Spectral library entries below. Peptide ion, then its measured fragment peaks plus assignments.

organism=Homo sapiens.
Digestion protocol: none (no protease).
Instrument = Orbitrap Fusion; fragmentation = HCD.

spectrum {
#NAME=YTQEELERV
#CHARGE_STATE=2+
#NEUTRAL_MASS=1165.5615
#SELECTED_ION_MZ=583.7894
  84.044;13 (imm(E-H2O))
  84.081;7
  86.096;15 (imm(L/I))
  91.054;4
  101.071;15 (imm(Q))
  102.055;7 (imm(E))
  112.087;3 (imm(R-NH3))
  119.049;5
  119.082;6
  129.066;3
  129.102;20
  132.102;3
  136.070;3
  136.076;100 (imm(Y))
  136.082;3
  147.044;3
  157.108;3
  173.486;7
  175.086;3
  175.119;6
  192.102;45
  195.077;8
  197.129;4
  202.087;5
  212.103;6 (internal-TQ-H2O)
  213.087;5
  215.139;5 (internal-EL-CO)
  230.081;5
  230.114;13 (internal-TQ)
  237.124;38 (a2)
  240.098;8 (internal-QE-H2O)
  241.082;11 (internal-EE-H2O)
  243.134;5 (internal-EL)
  247.108;9 (b2-H2O)
  249.160;3
  251.115;4
  257.161;5 (y2-NH3)
  258.109;5 (internal-QE)
  259.093;4 (internal-EE)
  260.197;4
  265.119;22 (b2)
  269.125;3
  274.188;20 (y2)
  304.162;5
  326.172;3
  342.130;3
  352.116;3
  354.166;3
  369.141;4 (internal-QEE-H2O)
  370.125;6
  375.167;8 (b3-H2O)
  387.152;4 (internal-QEE)
  403.231;21 (y3)
  417.246;8
  442.728;28 (y7-H2O^2+)
  451.733;22 (y7^2+)
  463.217;3
  482.226;3
  483.206;4
  493.744;3 (y8-NH3^2+)
  498.738;3
  502.257;6 (y8^2+)
  516.315;29 (y4)
  516.776;4
  522.223;6 (b4)
  525.249;24 (b8^2+)
  528.279;4 (internal-ELER)
  534.813;12
  540.233;3
  546.290;10
  552.754;3
  557.218;3
  557.722;7
  563.941;4
  565.721;3
  566.271;5
  574.784;23 (p-H2O^2+)
  575.779;3
  615.104;3
  627.347;7 (y5-H2O)
  645.358;46 (y5)
  651.264;6 (b5)
  657.321;6
  675.331;15
  710.359;19
  756.391;8 (y6-H2O)
  764.344;3 (b6)
  774.400;79 (y6)
  785.382;5
  786.365;6
  803.391;12
  809.428;7
  884.449;11 (y7-H2O)
  885.433;26 (y7-NH3)
  893.388;4 (b7)
  902.458;87 (y7)
  904.436;5
  985.496;4 (y8-H2O)
  1003.506;32 (y8)
  1013.489;8
}
Estimated confidence: 99%

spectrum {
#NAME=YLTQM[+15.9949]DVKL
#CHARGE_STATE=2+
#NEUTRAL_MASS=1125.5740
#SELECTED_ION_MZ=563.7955
  84.045;7 (imm(Q-NH3))
  84.081;68 (imm(K-NH3))
  86.097;61 (imm(L/I))
  101.071;6 (imm(Q))
  101.107;3 (imm(K))
  102.055;3
  110.072;11
  112.087;3
  115.087;4
  119.050;3
  119.082;6
  120.081;6
  129.103;70
  132.103;6 (y1)
  136.076;100 (imm(Y))
  143.118;3
  173.093;3
  173.129;5
  173.485;17
  183.150;3
  185.166;8
  187.108;3
  187.145;3 (internal-LT-CO)
  191.104;7
  195.078;6
  197.166;6
  199.181;3
  201.124;3
  212.104;5 (internal-TQ-H2O)
  213.161;4
  215.140;4 (internal-LT)
  228.172;7 (internal-VK)
  230.115;13 (internal-TQ)
  235.076;3 (internal-M[+15.9949]D-CO)
  243.172;4 (y2-NH3)
  249.161;57 (a2)
  260.199;22 (y2)
  263.071;6 (internal-M[+15.9949]D)
  277.157;24 (b2)
  359.267;10 (y3)
  362.141;6 (internal-M[+15.9949]DV)
  373.118;3
  374.103;5
  378.204;5 (b3)
  391.756;8
  400.761;4
  402.248;3
  409.171;3
  425.722;5 (y7^2+)
  428.181;4
  442.789;3
  454.186;3
  457.305;3
  473.260;3 (y8-H2O^2+)
  474.296;4 (y4)
  484.337;3
  492.179;6 (internal-TQM[+15.9949]D)
  498.250;5 (b8^2+)
  498.331;6
  500.359;6
  506.839;18
  507.340;22
  518.768;11
  554.285;8
  554.746;5
  554.792;29 (p-H2O^2+)
  554.871;7
  555.371;8
  557.332;3 (y5-CH4SO)
  591.247;5
  609.381;4
  617.969;3
  621.333;9 (y5)
  626.405;5
  637.379;3
  643.432;3
  686.320;4
  707.848;3
  724.337;4
  732.367;3 (y6-NH3)
  737.481;3
  738.366;5
  749.391;6 (y6)
  750.315;4 (b6-H2O)
  754.462;3
  758.553;3
  765.477;4
  768.329;7 (b6)
  786.440;13 (y7-CH4SO)
  795.408;4
  836.409;3
  849.388;5 (b7-H2O)
  850.439;55 (y7)
  867.398;14 (b7)
  867.548;9
  879.563;3
  935.481;6
  963.525;9 (y8)
  980.631;4
  981.635;6
}
Estimated confidence: 99%